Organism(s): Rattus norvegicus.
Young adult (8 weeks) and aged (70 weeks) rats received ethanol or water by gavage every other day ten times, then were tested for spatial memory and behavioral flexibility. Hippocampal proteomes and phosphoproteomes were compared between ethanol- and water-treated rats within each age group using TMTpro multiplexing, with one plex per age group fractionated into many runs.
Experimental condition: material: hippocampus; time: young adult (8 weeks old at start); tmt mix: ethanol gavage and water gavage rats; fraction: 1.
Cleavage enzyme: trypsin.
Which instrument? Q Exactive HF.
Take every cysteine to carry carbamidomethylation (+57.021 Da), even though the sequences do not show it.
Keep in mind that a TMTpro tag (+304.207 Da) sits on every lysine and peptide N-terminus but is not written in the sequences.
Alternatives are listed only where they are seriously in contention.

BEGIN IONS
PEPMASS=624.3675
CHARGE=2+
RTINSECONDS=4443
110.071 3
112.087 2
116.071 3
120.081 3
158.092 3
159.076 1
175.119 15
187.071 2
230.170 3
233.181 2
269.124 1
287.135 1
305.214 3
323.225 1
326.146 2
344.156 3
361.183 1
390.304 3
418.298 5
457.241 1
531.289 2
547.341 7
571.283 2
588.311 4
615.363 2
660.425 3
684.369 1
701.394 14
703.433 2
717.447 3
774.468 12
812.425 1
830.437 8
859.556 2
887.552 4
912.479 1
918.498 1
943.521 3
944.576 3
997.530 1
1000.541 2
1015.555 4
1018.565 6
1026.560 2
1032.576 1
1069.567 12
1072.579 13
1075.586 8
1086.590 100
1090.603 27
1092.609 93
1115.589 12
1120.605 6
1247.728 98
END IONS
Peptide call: LELGGLGER, 0.65; IELGGLGER, 0.30
Precursor neutral mass: 1246.720 Da
Assignments (best match): 1247.728 is prec; 175.119 is y1; 701.394 is y7; 774.468 is b5; 830.437 is y8; 547.341 is b2; 418.298 is b1; 588.311 is y6; 887.552 is b6; 660.425 is b3; 344.156 is y3-NH3; 944.576 is b7; 158.092 is y1-NH3; 717.447 is b4; 305.214 is tag ion; 390.304 is a1; 615.363 is prec-H2O^2+; 859.556 is a6; 112.087 is immonium R-NH3; 531.289 is y5; 571.283 is y6-NH3; 361.183 is y3; 812.425 is y8-H2O; 287.135 is y2-NH3; 457.241 is y4-NH3; 684.369 is y7-NH3